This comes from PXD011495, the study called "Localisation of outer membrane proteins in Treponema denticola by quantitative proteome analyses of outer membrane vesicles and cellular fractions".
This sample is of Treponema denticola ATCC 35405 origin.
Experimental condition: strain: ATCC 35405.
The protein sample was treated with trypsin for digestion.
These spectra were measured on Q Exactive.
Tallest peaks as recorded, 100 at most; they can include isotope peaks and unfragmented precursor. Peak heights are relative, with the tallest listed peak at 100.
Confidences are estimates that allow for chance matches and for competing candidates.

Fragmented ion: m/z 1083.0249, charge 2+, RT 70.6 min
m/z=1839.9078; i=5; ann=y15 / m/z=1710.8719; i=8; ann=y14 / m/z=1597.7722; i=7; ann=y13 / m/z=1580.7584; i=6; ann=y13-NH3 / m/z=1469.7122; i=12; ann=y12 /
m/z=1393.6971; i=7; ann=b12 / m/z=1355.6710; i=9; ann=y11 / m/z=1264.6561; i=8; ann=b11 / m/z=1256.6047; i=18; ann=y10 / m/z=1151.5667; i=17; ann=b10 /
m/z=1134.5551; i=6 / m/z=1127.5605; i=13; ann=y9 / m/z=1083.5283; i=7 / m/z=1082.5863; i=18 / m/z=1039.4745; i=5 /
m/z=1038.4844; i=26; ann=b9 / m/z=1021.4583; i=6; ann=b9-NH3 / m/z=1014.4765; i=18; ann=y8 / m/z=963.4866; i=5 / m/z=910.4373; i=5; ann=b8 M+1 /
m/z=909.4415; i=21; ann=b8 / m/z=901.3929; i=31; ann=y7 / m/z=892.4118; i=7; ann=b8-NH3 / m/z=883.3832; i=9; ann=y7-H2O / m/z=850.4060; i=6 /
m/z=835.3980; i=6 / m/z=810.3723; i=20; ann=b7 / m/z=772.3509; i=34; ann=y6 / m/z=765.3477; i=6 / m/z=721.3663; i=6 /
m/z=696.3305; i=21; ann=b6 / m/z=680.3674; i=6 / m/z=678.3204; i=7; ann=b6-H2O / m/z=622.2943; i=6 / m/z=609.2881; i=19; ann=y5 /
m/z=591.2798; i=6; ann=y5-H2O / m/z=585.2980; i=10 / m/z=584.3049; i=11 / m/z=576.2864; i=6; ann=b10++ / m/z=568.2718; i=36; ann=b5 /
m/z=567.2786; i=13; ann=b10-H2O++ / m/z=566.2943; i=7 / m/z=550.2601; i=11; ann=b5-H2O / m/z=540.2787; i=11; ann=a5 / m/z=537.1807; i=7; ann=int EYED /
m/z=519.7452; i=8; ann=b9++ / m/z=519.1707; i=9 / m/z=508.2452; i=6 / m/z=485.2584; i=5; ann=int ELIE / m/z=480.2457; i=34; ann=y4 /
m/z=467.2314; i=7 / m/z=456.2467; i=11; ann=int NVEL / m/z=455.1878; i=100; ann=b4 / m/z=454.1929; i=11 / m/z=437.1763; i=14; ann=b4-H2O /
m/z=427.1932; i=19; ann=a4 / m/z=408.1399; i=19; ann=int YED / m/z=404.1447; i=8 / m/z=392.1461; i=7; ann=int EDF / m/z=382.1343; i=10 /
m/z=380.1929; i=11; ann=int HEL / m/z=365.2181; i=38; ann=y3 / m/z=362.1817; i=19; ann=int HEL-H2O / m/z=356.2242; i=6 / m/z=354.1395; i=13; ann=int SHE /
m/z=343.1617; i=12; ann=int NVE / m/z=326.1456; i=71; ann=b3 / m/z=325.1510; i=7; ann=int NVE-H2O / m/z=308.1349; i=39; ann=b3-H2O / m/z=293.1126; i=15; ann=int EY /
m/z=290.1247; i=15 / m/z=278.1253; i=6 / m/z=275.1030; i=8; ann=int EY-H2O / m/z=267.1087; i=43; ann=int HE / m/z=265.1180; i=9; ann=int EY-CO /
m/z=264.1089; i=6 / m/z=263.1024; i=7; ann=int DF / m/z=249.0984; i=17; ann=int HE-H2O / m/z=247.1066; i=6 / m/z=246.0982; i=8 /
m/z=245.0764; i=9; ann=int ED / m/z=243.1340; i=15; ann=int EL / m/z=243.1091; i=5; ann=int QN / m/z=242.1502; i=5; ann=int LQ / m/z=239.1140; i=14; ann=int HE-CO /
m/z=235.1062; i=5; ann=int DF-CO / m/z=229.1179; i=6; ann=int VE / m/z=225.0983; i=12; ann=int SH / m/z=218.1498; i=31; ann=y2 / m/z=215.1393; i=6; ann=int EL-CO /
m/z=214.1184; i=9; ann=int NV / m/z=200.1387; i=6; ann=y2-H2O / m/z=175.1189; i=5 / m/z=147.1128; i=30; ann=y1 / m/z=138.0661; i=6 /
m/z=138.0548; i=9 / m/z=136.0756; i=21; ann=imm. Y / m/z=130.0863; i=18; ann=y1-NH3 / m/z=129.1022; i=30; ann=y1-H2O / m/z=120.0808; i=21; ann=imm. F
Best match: TSHELQNVELIEYEDFAK, probability 99%
Modified residues: none
Elemental formula: C96H145N23O34
Monoisotopic mass: 2164.0324 Da
Precursor mass error: +1.3 ppm
Intensity explained: 84%
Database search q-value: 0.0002
Protein's organism: Treponema denticola